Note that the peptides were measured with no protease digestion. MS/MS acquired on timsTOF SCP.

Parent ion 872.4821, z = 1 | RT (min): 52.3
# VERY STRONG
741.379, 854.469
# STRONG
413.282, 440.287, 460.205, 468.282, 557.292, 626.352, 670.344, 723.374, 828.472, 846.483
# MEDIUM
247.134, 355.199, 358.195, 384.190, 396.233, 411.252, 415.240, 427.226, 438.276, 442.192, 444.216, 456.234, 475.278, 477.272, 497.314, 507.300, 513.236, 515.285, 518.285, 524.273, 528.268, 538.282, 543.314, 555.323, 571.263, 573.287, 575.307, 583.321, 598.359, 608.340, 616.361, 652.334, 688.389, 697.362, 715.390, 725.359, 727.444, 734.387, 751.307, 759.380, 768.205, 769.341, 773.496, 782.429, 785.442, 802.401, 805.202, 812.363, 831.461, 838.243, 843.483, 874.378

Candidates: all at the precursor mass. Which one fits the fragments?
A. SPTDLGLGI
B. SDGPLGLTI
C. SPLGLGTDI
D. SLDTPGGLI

SPLGLGTDI, listed as C. Matched ions (b and y): 4 for A, 2 for B, 8 for C and 3 for D.

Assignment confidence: 95%
Assigned peaks:
* 355.199 = b4
* 438.276 = int(PLGLG)
* 440.287 = a5
* 468.282 = b5
* 518.285 = y5
* 557.292 = y6-H2O
* 575.307 = y6
* 598.359 = a7
* 608.340 = b7-H2O
* 626.352 = b7
* 688.389 = y7
* 723.374 = b8-H2O
* 741.379 = b8
* 785.442 = y8
* 854.469 = parent-H2O